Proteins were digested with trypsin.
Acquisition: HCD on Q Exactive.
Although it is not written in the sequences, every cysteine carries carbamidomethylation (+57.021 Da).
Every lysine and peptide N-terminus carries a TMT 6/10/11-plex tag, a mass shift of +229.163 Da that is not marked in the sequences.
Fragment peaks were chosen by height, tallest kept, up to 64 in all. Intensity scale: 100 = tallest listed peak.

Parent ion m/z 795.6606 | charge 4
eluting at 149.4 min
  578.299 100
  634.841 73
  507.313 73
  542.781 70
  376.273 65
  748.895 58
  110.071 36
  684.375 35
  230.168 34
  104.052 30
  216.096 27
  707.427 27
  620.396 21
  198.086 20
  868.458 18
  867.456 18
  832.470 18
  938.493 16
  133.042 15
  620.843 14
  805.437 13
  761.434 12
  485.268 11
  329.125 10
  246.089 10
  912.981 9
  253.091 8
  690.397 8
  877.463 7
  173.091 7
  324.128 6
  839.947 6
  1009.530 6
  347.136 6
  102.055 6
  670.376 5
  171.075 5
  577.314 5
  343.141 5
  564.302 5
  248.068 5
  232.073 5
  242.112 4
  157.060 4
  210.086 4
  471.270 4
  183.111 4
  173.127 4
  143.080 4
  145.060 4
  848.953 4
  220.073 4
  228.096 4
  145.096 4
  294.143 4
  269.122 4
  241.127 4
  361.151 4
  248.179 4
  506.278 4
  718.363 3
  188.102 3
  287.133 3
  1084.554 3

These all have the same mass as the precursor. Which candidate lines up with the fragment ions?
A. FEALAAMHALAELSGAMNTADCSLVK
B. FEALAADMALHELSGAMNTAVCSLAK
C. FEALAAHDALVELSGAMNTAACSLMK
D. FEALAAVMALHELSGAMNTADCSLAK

Pick C, FEALAAHDALVELSGAMNTAACSLMK.

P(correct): 99%
Annotation: E immonium (102.06), M immonium (104.05), H immonium (110.07), C(cam) immonium (133.04), AA internal (143.08), SG internal (145.06), TA-CO internal (145.10), TA internal (173.09), NT-CO internal (188.10), NT-H2O internal (198.09), NT internal (216.10), CS-CO internal (220.07), intact tag (230.17), AC internal (232.07), MN internal (246.09), CS internal (248.07), HD internal (253.09), NTA-H2O internal (269.12), NTA internal (287.13), AHD internal (324.13), MNT-H2O internal (329.13), CSL-H2O internal (343.14), MNT internal (347.14), CSL internal (361.15), y1 (376.27), b7²⁺ (485.27), b2 (506.28), y2 (507.31), b8²⁺ (542.78), b3 (577.31), b9²⁺ (578.30), y3 (620.40), b10²⁺ (634.84), b11²⁺ (684.38), b4 (690.40), y4 (707.43), b12²⁺ (748.90), b5 (761.43), b13²⁺ (805.44), b6 (832.47), b14-H2O²⁺ (839.95), b14²⁺ (848.95), y5 (867.46), b15-H2O²⁺ (868.46), b15²⁺ (877.46), b16²⁺ (912.98), y6 (938.49), y7 (1009.53), b8 (1084.55)